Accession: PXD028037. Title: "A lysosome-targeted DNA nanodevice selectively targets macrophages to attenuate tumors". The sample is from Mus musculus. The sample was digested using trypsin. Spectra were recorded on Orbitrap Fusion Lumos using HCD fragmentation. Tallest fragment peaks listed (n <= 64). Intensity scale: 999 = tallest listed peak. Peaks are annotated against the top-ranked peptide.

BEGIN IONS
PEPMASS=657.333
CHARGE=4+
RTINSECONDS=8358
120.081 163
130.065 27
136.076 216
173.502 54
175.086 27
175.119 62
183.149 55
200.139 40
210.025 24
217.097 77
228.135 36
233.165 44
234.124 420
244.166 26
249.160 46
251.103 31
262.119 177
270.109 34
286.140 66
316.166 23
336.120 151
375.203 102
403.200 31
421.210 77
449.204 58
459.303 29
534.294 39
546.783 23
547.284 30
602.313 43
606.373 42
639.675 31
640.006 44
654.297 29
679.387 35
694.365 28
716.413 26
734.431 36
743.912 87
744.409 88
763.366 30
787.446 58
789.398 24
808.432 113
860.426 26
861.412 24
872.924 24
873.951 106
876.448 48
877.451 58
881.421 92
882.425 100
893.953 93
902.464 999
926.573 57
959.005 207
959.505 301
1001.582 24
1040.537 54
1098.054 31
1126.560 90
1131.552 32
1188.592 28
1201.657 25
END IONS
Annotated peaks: y(1) +R (175.119), y(4) +VGK (459.303), y(5) +F (606.373), y(6) +Q (734.431), y(11)(2+) (679.387), y(12)(2+) +E (743.912), y(13)(2+) +E (808.432), y(14)(2+) +M (873.951), y(15)(2+) +G (902.464), y(16)(2+) +I (959.005), y(16)(3+) (639.675), y(17)(2+) +Y (1040.537), y(18)(2+) +D (1098.054), y(19)(2+) +G (1126.560), b(2) +NF (262.119), b(3) +I (375.203), y(15)-NH3(2+) (893.953), a(2) (234.124), int. IGD (286.140), int. GDY (336.120), int. IGDY (449.204), Imm-F (120.081), Imm-Y (136.076), y(16)(3+) isotope (640.006), y(12)(2+) isotope (744.409), y(16)(2+) isotope (959.505)
First choice: NFIGDYIGMEERPELQQFVGKR
Confidence in the match: 0.99
Other contenders: nothing close
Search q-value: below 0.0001
Protein's organism: Mus musculus